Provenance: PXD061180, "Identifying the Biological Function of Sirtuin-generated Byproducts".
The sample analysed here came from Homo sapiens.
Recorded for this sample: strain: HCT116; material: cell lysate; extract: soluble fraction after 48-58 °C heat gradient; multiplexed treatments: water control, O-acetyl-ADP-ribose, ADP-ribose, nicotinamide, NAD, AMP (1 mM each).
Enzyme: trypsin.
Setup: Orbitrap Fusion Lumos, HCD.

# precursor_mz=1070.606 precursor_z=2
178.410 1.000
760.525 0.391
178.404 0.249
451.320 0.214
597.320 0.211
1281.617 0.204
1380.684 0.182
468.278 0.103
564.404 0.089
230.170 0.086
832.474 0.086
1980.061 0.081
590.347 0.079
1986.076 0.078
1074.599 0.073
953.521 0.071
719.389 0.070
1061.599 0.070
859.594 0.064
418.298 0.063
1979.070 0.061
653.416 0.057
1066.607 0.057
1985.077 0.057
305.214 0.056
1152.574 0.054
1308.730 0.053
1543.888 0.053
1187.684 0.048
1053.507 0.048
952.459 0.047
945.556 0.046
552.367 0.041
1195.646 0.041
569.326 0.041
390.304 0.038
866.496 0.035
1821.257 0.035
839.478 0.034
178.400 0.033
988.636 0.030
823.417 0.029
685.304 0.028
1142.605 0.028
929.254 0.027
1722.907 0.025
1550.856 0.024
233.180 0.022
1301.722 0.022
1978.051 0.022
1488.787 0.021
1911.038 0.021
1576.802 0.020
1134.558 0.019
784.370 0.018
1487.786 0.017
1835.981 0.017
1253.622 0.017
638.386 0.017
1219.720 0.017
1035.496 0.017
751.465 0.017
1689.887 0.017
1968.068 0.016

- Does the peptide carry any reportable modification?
  Yes, as follows: a TMTpro tag on the N-terminus and a TMTpro tag on K14.

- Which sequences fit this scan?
  (+304.21)-IGDEILEINGETTK(+304.21) (0.99)

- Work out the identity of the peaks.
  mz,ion
305.214,whole tag
390.304,a1
418.298,b1
451.320,y1
552.367,y2
590.347,b3
653.416,y3
719.389,b4
832.474,b5
839.478,y5
945.556,b6
953.521,y6
1061.599,precursor-H2O++
1066.607,y7
1074.599,b7
1187.684,b8
1195.646,y8
1301.722,b9
1308.730,y9
1487.786,b11
1488.787,b11 iso1
1550.856,y11
1689.887,b13
1722.907,y13

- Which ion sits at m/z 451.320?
  The identity of the m/z 451.320 peak is y1: the last residue (K), charge 1+.